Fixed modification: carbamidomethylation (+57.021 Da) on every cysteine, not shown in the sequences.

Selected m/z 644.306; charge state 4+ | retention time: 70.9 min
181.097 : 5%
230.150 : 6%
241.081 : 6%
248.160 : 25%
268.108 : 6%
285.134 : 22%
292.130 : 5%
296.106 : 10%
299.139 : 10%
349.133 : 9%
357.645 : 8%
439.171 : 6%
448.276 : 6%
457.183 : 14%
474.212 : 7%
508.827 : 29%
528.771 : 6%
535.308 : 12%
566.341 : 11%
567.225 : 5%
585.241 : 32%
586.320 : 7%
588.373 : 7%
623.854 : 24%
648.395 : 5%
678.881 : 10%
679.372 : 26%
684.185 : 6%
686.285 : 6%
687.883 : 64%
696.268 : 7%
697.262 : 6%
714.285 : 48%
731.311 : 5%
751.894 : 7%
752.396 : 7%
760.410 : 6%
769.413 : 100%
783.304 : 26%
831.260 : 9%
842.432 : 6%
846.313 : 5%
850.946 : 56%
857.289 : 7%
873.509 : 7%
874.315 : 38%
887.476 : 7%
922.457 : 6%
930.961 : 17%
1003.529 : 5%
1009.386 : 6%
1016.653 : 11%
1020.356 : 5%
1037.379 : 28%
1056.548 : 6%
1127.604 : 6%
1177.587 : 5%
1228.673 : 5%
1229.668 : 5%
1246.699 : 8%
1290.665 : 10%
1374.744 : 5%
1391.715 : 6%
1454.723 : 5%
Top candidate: FHGDQECYYQDDLRVLSSLTK
Match confidence: confident, 99%
Mods: only the fixed ones
Molecular formula: C112H168N30O38S
Theoretical neutral mass: 2573.1857 Da
Intensity explained: 77%
Cleavages seen: 14 of 20
Protein's organism: Homo sapiens
Precursor neutral mass: 2573.195 Da
Peak assignments: 230.150 (y2-H2O), 248.160 (y2), 285.134 (b2), 292.130 (int(YQ)), 349.133 (b6-NH3^2), 357.645 (b6^2), 439.171 (b4-H2O), 448.276 (y4), 457.183 (b4), 508.827 (y9^2), 535.308 (y5), 566.341 (y10^2), 585.241 (b5), 623.854 (y11^2), 648.395 (y6), 678.881 (y12-H2O^2), 679.372 (y12-NH3^2), 686.285 (a6), 687.883 (y12^2), 696.268 (b6-H2O), 697.262 (b6-NH3), 714.285 (b6), 760.410 (y13-H2O^2), 769.413 (y13^2), 842.432 (y14-NH3^2), 850.946 (y14^2), 857.289 (b7-NH3), 874.315 (b7), 922.457 (y15-NH3^2), 930.961 (y15^2), 1009.386 (a8), 1016.653 (y9), 1020.356 (b8-NH3), 1037.379 (b8), 1229.668 (y11-NH3), 1246.699 (y11)

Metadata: Organism(s): Homo sapiens. Sample details: strain: U2OS; treatment: hydroxyurea; time: 24 h; extract: His10-SUMO-2 conjugate purification (denaturing). The digest was prepared with trypsin. The spectra were recorded with HCD fragmentation.